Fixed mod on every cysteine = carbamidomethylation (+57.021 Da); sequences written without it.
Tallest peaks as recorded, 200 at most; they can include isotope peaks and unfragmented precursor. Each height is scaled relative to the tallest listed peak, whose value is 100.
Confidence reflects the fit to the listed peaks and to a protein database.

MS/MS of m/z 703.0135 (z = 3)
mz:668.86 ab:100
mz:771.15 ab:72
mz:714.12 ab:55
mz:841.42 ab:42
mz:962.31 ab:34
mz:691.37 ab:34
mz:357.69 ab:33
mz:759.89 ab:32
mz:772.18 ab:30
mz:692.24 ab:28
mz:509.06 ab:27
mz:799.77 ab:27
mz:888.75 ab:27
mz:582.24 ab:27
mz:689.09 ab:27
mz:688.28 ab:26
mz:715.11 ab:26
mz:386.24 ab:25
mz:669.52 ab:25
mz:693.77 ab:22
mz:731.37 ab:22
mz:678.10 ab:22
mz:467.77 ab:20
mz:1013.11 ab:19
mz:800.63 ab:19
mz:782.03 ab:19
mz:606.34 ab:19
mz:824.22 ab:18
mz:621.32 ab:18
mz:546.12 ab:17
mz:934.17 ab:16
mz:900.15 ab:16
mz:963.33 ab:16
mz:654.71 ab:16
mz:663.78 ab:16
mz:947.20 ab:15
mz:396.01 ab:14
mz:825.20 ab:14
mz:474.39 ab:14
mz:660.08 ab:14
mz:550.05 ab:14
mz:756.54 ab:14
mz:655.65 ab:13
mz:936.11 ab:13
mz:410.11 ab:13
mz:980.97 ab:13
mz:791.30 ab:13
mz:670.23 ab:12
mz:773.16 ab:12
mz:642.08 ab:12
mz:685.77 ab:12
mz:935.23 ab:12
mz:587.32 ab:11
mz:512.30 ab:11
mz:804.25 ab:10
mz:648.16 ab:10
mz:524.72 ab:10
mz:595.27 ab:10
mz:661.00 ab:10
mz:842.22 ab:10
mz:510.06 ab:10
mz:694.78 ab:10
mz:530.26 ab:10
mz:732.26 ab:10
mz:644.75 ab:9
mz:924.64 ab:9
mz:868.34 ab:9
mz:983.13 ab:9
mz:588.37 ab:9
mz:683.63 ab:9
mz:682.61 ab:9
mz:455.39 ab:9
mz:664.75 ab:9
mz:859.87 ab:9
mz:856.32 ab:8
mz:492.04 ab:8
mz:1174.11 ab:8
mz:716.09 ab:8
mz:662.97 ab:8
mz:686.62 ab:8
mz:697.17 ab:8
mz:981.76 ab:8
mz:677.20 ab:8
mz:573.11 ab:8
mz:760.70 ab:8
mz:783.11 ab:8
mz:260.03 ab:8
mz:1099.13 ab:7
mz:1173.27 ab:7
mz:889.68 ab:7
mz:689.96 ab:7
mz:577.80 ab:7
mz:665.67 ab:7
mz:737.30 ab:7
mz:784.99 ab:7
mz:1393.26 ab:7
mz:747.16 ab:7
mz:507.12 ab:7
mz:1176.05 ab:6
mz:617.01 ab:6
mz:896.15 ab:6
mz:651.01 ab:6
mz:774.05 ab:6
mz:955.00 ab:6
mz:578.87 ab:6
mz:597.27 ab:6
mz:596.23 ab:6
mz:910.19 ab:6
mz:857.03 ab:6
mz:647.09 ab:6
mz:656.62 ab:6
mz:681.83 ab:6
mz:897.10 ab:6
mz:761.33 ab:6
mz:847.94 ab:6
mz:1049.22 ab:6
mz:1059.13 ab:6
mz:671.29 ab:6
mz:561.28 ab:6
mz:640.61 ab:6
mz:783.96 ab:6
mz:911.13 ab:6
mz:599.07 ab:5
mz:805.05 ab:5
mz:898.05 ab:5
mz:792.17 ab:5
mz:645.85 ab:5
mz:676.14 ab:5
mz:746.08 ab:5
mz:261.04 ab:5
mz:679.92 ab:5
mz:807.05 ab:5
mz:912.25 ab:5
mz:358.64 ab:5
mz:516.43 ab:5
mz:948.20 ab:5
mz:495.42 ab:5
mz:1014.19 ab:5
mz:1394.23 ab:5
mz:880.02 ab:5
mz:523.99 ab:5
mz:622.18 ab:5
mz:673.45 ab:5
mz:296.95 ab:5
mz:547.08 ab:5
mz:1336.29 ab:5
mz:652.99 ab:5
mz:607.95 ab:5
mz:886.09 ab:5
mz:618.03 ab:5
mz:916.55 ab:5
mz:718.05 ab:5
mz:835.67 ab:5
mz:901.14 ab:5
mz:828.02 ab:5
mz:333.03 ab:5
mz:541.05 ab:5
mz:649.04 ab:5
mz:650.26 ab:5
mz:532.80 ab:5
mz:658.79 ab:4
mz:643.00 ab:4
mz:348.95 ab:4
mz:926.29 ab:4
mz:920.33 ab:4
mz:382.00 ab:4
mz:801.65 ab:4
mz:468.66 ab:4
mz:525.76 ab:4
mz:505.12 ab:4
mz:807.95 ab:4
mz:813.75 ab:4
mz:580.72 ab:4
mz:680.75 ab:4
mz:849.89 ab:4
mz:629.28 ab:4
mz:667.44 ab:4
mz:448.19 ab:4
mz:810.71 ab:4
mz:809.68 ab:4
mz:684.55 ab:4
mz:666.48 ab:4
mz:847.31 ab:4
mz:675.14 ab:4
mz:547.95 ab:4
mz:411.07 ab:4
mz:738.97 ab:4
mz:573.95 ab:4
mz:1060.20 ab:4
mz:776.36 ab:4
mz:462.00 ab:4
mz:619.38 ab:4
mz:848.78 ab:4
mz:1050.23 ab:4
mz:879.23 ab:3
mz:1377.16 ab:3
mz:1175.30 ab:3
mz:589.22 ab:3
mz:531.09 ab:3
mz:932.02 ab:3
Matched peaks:
- 260.03: y2
- 357.69: y7(2+)
- 386.24: y8(2+)
- 396.01: b4
- 467.77: y9(2+)
- 509.06: b5
- 510.06: b5+i
- 524.72: y10(2+)
- 530.26: b9(2+)
- 546.12: y5
- 547.08: y5+i
- 587.32: b10(2+)
- 606.34: y11(2+)
- 668.86: b11(2+)
- 714.12: y7
- 715.11: y7+i
- 756.54: y13(2+)
- 771.15: y8
- 772.18: y8+i
- 799.77: y14(2+)
- 856.32: y15(2+)
- 934.17: y9
- 935.23: y9+i
- 980.97: b18(2+)
Proposed peptide: GPLQISWNYNYGPAGNDIK (confidence 99%)
Mass error: +0.8 ppm
Intensity explained: 28%

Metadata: For digestion, trypsin was used. Method used for fragmentation: CID. Fragment tolerance: 0.5 m/z.